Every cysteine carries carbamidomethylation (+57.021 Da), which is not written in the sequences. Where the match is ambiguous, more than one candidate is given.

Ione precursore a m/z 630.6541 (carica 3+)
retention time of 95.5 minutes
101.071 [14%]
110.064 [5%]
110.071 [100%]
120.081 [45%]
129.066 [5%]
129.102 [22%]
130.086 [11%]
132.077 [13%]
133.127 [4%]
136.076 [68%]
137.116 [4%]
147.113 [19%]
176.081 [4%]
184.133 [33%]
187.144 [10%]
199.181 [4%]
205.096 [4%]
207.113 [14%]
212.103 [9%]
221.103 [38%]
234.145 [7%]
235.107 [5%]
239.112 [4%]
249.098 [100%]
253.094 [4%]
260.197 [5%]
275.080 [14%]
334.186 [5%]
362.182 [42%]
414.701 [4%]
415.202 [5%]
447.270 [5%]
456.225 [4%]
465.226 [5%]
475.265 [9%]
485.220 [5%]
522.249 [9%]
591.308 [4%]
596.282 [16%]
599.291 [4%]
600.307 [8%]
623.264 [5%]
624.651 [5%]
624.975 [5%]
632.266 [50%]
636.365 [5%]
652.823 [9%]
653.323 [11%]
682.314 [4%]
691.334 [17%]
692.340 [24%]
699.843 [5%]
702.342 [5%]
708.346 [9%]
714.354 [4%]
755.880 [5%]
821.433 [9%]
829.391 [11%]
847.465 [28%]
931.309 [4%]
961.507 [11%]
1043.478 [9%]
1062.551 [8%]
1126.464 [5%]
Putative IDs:
  (-17.03)-QHLLTDHTNPNFQTLK - almost certain
Monoisotopic mass: 1888.9432 Da; Matched intensity: 62%; Backbone bonds with an ion: 10 of 15; Protein's organism: Homo sapiens; Stretches of unproven order: Q1-H2, T5-D6, P10-N11, F12-T14
Marked peaks: 147.113 is y1 | 260.197 is y2 | 636.365 is y5 | 847.465 is y7 | 961.507 is y8 | 1062.551 is y9 | 600.307 is y10++ | 708.346 is y12++ | 821.433 is y14++ | 249.098 is b2 | 362.182 is b3 | 475.265 is b4 | 691.334 is b6 | 414.701 is b7++ | 465.226 is b8++ | 1043.478 is b9 | 522.249 is b9++ | 129.102 is y1-H2O | 130.086 is y1-NH3 | 591.308 is y10-H2O++ | 699.843 is y12-NH3++ | 755.880 is y13-H2O++ | 456.225 is b8-H2O++ | 221.103 is a2 | 334.186 is a3 | 447.270 is a4 | 624.651 is precursor-H2O+++ | 624.975 is precursor-NH3+++ | 212.103 is internal NP | 239.112 is internal HT | 253.094 is internal DH | 101.071 is imm. Q | 110.071 is imm. H | 120.081 is imm. F

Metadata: organism=Homo sapiens. Sample details: material: cultured cells; method: SILAC triplex (light, medium, heavy), Q Exactive HCD DDA; mixed cell types: embryonic stem cells, embryonic stem cell-derived MSC, bone marrow-derived MSC; extract: nuclear protein fraction; fraction: 7. Peptides were generated by digestion with trypsin. MS/MS fragmentation: HCD.